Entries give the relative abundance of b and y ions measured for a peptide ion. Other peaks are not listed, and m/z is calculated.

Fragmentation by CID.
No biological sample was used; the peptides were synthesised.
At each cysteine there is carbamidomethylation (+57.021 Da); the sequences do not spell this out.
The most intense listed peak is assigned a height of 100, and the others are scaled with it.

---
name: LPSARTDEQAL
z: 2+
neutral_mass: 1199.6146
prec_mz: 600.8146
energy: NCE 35
mz: [203.139, 211.144, 331.198, 369.213, 371.198, 452.230, 460.240, 499.749, 525.314, 535.267, 544.273, 575.267, 741.389, 832.416, 870.432, 903.453, 990.485, 998.490, 1069.527, 1087.538]
RelativeIntensity: [4, 4, 4, 1, 5, 5, 5, 23, 6, 100, 63, 3, 6, 5, 12, 2, 13, 15, 5, 1]
annotation: ["y2", "b2", "y3", "b4", "b7 2+", "y8 2+", "y4", "b9 2+", "b5", "b10 2+", "y10 2+", "y5", "b7", "y7", "b8", "y8", "y9", "b9", "b10", "y10"]

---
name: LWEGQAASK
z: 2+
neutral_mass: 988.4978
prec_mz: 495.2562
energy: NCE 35
mz: [234.145, 300.171, 305.182, 376.219, 429.213, 438.714, 486.235, 561.299, 690.342, 756.367, 876.421]
RelativeIntensity: [3, 47, 2, 3, 10, 10, 10, 30, 100, 2, 4]
annotation: ["y2", "b2", "y3", "y4", "b3", "y8 2+", "b4", "y6", "y7", "b7", "y8"]

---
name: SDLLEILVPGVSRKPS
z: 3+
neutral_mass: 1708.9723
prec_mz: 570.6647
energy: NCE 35
mz: [203.066, 316.150, 414.240, 429.234, 463.775, 487.299, 520.317, 558.277, 576.859, 641.380, 671.361, 673.399, 697.922, 730.421, 754.446, 784.445, 802.972, 811.977, 827.473, 883.513]
RelativeIntensity: [4, 16, 21, 11, 34, 1, 23, 10, 8, 100, 9, 2, 63, 1, 40, 8, 3, 1, 13, 2]
annotation: ["b2", "b3", "y8 2+", "b4", "y9 2+", "y4", "y10 2+", "b5", "y11 2+", "y12 2+", "b6", "y6", "y13 2+", "y7", "b14 2+", "b7", "b15 2+", "y15 2+", "y8", "b8"]

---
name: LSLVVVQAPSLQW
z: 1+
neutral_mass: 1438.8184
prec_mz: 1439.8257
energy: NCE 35
mz: [512.344, 611.413, 630.325, 701.362, 739.471, 810.508, 829.420, 907.561, 928.489, 994.593, 1027.557, 1107.677, 1126.625, 1235.736, 1239.710]
RelativeIntensity: [2, 4, 60, 45, 7, 55, 27, 6, 18, 6, 9, 63, 3, 100, 3]
annotation: ["b5", "b6", "y5", "y6", "b7", "b8", "y7", "b9", "y8", "b10", "y9", "b11", "y10", "b12", "y11"]

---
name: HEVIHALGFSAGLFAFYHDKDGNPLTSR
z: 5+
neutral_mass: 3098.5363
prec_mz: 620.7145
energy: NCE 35
mz: [238.645, 240.134, 262.151, 267.109, 287.171, 308.664, 329.845, 344.193, 363.199, 364.526, 366.177, 368.188, 372.704, 388.205, 400.724, 407.212, 413.874, 429.235, 430.217, 444.907, 468.229, 476.283, 479.261, 494.265, 502.769, 517.609, 540.930, 546.285, 551.778, 566.631, 573.336, 581.804, 589.953, 610.315, 627.648, 646.655, 666.857, 670.334, 687.357, 699.345, 701.839, 705.015, 740.391, 744.400, 747.713, 748.367, 767.375, 775.909, 786.055, 800.441, 805.062, 810.892, 828.748, 843.077, 849.444, 857.463, 859.427, 874.435, 875.428, 884.426, 912.129, 930.975, 940.968, 946.805, 969.479, 987.522, 988.166, 999.505, 1004.531, 1048.513, 1102.549, 1122.048, 1150.558, 1178.579]
RelativeIntensity: [1, 2, 2, 6, 28, 65, 3, 61, 25, 5, 10, 3, 2, 2, 26, 5, 2, 31, 5, 3, 9, 15, 22, 13, 22, 22, 13, 22, 17, 16, 53, 19, 38, 68, 2, 26, 75, 35, 13, 42, 59, 11, 36, 18, 3, 28, 100, 78, 7, 10, 70, 74, 21, 25, 12, 7, 7, 7, 2, 57, 3, 5, 5, 1, 37, 7, 3, 1, 11, 16, 4, 4, 8, 2]
annotation: ["y4 2+", "b4 2+", "y2", "b2", "y5 2+", "b5 2+", "y9 3+", "y6 2+", "y3", "b10 3+", "b3", "y10 3+", "y7 2+", "b11 3+", "b7 2+", "b12 3+", "y11 3+", "b8 2+", "y8 2+", "b13 3+", "y12 3+", "y4", "b4", "y9 2+", "b9 2+", "b15 3+", "y14 3+", "b10 2+", "y10 2+", "b16 3+", "y5", "b11 2+", "y15 3+", "b12 2+", "y16 3+", "y17 3+", "b13 2+", "y18 3+", "b6", "y19 3+", "y12 2+", "b19 3+", "b14 2+", "y7", "b20 3+", "y20 3+", "y21 3+", "b15 2+", "b21 3+", "b7", "b22 3+", "y14 2+", "y23 3+", "b23 3+", "b16 2+", "b8", "y8", "y24 3+", "b24 3+", "y15 2+", "y25 3+", "b17 2+", "y16 2+", "b26 3+", "y17 2+", "y9", "y27 3+", "b18 2+", "b9", "y19 2+", "y10", "y20 2+", "y21 2+", "b21 2+"]

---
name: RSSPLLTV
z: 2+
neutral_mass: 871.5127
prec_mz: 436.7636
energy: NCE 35
mz: [219.134, 327.700, 332.218, 378.224, 428.225, 541.309, 542.355, 654.393, 755.441]
RelativeIntensity: [23, 1, 2, 50, 100, 4, 2, 39, 18]
annotation: ["y2", "b6 2+", "y3", "b7 2+", "b4", "b5", "y5", "b6", "b7"]

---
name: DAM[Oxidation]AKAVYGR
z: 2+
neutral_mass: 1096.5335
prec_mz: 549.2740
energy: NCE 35
mz: [175.119, 232.140, 334.107, 347.206, 382.724, 395.204, 405.144, 456.242, 491.761, 494.272, 533.239, 565.309, 604.276, 693.404, 703.344, 764.441, 866.408, 923.429]
RelativeIntensity: [9, 3, 25, 3, 6, 22, 16, 38, 100, 25, 3, 75, 9, 34, 9, 31, 3, 12]
annotation: ["y1", "y2", "b3", "y6 2+", "y7 2+", "y3", "b4", "y8 2+", "y9 2+", "y4", "b5", "y5", "b6", "y6", "b7", "y7", "b8", "b9"]

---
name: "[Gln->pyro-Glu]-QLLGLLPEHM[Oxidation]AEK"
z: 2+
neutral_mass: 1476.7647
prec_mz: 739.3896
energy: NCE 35
mz: [338.207, 395.229, 429.195, 485.737, 494.228, 508.313, 542.279, 570.790, 621.397, 627.332, 631.287, 760.329, 857.382, 970.466, 984.551, 1083.550, 1140.572, 1202.624, 1331.666]
RelativeIntensity: [18, 45, 4, 4, 2, 37, 1, 6, 7, 5, 5, 2, 100, 24, 2, 1, 1, 1, 3]
annotation: ["b3", "b4", "y7 2+", "y8 2+", "y4", "b5", "y9 2+", "y10 2+", "b6", "y11 2+", "y5", "y6", "y7", "y8", "b9", "y9", "y10", "b11", "b12"]

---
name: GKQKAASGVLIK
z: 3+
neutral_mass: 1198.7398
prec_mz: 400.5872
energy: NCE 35
mz: [147.113, 186.124, 187.144, 221.642, 257.161, 260.197, 292.679, 308.705, 314.182, 336.195, 344.224, 364.706, 373.281, 379.742, 414.240, 442.277, 443.790, 470.782, 472.349, 507.819, 513.314, 527.324, 529.371, 584.352, 616.403, 671.383, 687.440, 728.405, 758.477, 827.473, 940.557]
RelativeIntensity: [36, 55, 6, 9, 39, 15, 30, 12, 15, 9, 6, 6, 36, 12, 12, 33, 27, 76, 18, 100, 39, 55, 58, 21, 97, 6, 39, 3, 24, 9, 18]
annotation: ["y1", "b2", "y3 2+", "b4 2+", "b5 2+", "y2", "b6 2+", "y6 2+", "b3", "b7 2+", "y7 2+", "b8 2+", "y3", "y8 2+", "b9 2+", "b4", "y9 2+", "b10 2+", "y4", "y10 2+", "b5", "b11 2+", "y5", "b6", "y6", "b7", "y7", "b8", "y8", "b9", "b10"]

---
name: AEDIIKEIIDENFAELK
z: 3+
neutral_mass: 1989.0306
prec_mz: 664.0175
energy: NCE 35
mz: [201.087, 260.197, 316.114, 389.239, 429.198, 456.755, 460.277, 483.232, 513.297, 539.774, 542.282, 570.811, 596.316, 607.345, 635.332, 692.354, 721.388, 724.885, 765.888, 781.427, 799.420, 801.406, 837.969, 850.430, 865.928, 895.483, 912.504, 922.470, 960.004, 965.457, 1025.588, 1078.542]
RelativeIntensity: [5, 8, 10, 10, 8, 12, 12, 15, 10, 18, 12, 8, 5, 18, 32, 8, 20, 12, 8, 45, 15, 15, 18, 15, 25, 100, 35, 12, 2, 45, 12, 10]
annotation: ["b2", "y2", "b3", "y3", "b4", "b8 2+", "y4", "y8 2+", "b9 2+", "y9 2+", "b5", "b10 2+", "y10 2+", "y5", "b11 2+", "b12 2+", "y6", "y12 2+", "b13 2+", "y13 2+", "b7", "b14 2+", "y14 2+", "y7", "b15 2+", "y15 2+", "b8", "b16 2+", "y16 2+", "y8", "b9", "y9"]